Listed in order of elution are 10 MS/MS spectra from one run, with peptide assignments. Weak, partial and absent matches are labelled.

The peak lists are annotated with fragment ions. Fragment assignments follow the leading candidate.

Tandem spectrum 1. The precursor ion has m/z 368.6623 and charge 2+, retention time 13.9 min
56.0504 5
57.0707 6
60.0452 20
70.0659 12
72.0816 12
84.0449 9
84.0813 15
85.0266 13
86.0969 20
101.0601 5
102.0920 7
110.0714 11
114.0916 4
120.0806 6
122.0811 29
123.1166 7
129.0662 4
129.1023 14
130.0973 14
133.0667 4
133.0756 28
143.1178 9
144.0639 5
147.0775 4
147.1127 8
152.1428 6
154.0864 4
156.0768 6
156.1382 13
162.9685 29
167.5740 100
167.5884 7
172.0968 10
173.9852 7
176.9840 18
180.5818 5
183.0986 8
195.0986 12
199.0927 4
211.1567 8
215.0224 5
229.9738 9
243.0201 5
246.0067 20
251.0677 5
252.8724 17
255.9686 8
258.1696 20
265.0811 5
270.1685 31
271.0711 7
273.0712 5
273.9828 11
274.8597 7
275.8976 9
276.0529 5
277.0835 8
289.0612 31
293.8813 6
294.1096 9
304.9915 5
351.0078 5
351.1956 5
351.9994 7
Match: not identified

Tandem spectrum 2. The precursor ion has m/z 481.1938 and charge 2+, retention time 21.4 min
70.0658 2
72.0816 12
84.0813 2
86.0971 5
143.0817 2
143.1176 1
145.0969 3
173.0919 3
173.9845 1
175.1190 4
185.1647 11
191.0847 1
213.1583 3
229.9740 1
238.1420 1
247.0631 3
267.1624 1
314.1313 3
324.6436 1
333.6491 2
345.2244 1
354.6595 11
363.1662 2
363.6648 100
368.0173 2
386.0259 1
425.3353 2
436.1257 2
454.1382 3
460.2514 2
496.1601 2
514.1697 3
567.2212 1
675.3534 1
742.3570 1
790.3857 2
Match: no peptide assigned

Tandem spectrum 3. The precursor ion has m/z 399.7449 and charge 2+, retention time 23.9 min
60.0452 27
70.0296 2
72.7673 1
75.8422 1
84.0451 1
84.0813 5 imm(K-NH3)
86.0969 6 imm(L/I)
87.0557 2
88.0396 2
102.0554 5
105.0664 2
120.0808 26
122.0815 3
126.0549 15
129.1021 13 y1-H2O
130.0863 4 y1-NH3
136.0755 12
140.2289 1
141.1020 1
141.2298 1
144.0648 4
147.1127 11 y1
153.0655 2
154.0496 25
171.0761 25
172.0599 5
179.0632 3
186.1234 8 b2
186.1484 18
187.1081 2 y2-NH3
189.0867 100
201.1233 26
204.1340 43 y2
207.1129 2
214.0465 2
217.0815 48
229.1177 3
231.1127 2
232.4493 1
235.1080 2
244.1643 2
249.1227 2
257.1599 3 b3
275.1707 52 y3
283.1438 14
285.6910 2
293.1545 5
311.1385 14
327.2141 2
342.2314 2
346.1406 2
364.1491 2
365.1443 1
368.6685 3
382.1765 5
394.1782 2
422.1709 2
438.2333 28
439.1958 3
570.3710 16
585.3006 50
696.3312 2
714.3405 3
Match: KGAPGLAGK
Match probability: 30%

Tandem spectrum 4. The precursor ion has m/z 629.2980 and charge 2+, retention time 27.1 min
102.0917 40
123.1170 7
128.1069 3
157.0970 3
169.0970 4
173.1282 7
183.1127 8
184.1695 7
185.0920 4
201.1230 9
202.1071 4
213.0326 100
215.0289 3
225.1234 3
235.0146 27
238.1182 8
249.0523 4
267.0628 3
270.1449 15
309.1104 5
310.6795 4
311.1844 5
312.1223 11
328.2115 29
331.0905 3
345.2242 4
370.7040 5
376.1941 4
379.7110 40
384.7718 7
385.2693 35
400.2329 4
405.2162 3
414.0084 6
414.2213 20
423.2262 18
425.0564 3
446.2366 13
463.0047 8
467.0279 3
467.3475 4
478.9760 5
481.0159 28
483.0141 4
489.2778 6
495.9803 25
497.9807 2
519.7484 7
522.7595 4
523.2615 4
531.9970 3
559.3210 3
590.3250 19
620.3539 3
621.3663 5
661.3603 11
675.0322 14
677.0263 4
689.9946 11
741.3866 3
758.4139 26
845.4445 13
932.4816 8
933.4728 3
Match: no peptide assigned

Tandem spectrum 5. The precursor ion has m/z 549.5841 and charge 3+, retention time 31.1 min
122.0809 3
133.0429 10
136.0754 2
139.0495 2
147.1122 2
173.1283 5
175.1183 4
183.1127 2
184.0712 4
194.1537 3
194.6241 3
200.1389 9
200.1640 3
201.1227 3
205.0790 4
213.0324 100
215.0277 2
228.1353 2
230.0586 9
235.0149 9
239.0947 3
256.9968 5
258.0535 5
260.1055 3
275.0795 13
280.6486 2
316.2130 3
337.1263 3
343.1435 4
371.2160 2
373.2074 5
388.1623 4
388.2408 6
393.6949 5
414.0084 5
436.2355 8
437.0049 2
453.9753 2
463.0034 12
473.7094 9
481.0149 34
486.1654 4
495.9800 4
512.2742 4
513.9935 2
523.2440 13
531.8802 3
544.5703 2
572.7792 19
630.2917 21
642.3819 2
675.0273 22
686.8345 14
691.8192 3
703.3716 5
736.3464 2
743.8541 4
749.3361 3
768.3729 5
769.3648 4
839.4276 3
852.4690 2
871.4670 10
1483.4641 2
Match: no peptide assigned

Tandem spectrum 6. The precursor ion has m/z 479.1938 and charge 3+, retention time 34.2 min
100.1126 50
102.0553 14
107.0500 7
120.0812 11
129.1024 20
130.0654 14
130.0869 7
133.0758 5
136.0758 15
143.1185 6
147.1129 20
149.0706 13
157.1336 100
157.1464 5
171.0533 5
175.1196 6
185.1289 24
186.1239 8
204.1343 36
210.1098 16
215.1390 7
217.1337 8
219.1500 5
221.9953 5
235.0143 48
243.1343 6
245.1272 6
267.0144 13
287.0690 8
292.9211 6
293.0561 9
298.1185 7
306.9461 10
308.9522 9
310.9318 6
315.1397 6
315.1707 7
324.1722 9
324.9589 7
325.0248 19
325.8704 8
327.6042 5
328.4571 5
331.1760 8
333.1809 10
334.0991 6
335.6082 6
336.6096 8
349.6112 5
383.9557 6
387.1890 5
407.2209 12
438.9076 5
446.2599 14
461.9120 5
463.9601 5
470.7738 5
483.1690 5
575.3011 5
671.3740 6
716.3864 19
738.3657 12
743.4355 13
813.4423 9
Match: none found

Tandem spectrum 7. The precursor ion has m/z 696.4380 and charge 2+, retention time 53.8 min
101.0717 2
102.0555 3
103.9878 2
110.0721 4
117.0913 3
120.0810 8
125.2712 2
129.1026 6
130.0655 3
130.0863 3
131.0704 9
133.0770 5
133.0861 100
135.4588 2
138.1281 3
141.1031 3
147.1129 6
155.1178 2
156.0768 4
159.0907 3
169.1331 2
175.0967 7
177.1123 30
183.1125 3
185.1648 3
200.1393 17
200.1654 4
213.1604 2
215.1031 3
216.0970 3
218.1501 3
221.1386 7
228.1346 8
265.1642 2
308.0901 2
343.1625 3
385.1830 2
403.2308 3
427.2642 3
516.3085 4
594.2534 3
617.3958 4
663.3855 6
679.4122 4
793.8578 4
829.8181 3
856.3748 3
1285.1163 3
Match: unassigned

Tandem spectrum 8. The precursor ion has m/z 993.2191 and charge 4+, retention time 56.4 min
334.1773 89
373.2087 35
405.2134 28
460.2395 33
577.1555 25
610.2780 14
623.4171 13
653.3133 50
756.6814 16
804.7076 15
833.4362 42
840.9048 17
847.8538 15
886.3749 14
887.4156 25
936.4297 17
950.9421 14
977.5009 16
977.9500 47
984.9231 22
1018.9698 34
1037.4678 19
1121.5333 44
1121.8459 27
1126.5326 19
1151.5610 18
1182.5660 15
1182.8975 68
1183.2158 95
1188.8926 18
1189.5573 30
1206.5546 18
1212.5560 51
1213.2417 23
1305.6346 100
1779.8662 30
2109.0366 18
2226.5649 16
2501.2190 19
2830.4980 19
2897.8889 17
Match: no reliable match

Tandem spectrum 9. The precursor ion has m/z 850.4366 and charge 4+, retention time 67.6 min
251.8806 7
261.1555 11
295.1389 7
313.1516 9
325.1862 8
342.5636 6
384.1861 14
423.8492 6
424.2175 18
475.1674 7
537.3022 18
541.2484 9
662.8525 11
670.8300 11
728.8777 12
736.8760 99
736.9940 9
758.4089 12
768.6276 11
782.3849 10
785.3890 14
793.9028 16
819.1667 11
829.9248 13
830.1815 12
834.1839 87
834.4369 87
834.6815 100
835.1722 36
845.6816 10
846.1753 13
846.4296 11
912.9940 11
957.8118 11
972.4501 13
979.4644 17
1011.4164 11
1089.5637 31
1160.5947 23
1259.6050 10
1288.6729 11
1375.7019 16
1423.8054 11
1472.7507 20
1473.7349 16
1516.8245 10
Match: no confident match

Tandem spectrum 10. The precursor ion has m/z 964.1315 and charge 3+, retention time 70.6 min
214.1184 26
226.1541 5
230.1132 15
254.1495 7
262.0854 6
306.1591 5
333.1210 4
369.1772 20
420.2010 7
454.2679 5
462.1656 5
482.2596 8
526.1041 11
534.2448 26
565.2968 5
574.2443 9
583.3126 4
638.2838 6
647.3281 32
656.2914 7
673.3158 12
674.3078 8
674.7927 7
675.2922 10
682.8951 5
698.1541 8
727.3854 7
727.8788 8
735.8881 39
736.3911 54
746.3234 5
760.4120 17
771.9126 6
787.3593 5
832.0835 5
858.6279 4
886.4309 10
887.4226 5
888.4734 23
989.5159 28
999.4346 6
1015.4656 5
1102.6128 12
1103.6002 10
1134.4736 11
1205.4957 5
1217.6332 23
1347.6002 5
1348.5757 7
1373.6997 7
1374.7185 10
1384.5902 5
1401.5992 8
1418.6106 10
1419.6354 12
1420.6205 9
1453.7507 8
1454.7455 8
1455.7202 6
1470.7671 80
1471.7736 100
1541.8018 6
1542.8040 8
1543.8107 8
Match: no confident match

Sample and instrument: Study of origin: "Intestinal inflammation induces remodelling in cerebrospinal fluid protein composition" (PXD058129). The sample was prepared from Mus musculus. CSF (20 µL) enriched with PreOmics ENRICH-iST kit, trypsin digestion, desalting; EASY-nLC 1000 C18 column, 100 min gradient, Q Exactive data-dependent acquisition, label-free. Experimental condition: material: cerebrospinal fluid; extract: ENRICH-iST bead enrichment. The peptides result from digestion with trypsin. The peptides were measured on Q Exactive.